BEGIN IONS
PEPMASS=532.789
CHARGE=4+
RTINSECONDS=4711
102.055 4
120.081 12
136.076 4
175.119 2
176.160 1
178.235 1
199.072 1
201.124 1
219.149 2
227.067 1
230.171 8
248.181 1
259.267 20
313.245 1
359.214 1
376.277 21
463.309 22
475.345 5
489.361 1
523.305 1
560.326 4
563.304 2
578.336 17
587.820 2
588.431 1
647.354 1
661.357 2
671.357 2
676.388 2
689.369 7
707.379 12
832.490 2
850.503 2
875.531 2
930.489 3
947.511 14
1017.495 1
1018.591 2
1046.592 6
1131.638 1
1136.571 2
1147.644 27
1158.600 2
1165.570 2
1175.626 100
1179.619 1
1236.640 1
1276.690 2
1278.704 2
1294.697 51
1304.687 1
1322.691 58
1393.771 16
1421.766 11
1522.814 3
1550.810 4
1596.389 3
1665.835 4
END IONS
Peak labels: immonium E at 102.055 | immonium F at 120.081 | whole tag at 230.171 | b(1) at 359.214 | y(1) at 376.277 | y(2) at 463.309 | y(3)-H2O at 560.326 | b(3) at 563.304 | y(3) at 578.336 | b(4) at 676.388 | y(4)-H2O at 689.369 | y(4) at 707.379 | b(5) at 832.490 | b(6)-NH3 at 930.489 | b(6) at 947.511 | a(7) at 1018.591 | b(7) at 1046.592 | b(8)-NH3 at 1158.600 | b(8) at 1175.626 | a(9) at 1294.697 | b(9)-H2O at 1304.687 | b(9) at 1322.691 | a(10) at 1393.771 | b(10) at 1421.766 | a(11) at 1522.814 | b(11) at 1550.810 | b(12) at 1665.835
Top candidate: [TMT6plex]-EGFIRDVEFVEDSK[TMT6plex]
Reliability: very high
Modifications: a TMT 6/10/11-plex tag on the N-terminus and a TMT 6/10/11-plex tag on K14; Molecular formula: C90[13C]8H152N20[15N]2O30; Calculated monoisotopic mass: 2127.1254 Da; Matched intensity: 80%; Backbone bonds with an ion: 12 of 13; Protein match: Small ribosomal subunit protein uS8 (rpsH, P12879); Residues whose order the peaks leave open: G2-F3

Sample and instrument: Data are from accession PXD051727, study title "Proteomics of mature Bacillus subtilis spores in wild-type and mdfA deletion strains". Organism(s): Bacillus subtilis PY79. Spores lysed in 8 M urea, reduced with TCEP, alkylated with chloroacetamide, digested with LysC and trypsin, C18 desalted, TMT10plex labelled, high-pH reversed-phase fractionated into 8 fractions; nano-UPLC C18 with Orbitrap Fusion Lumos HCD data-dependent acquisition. Conditions of this sample: strain: PY79; material: mature spores; extract: high pH reversed-phase peptide fraction; fraction: 2. For digestion, trypsin was used.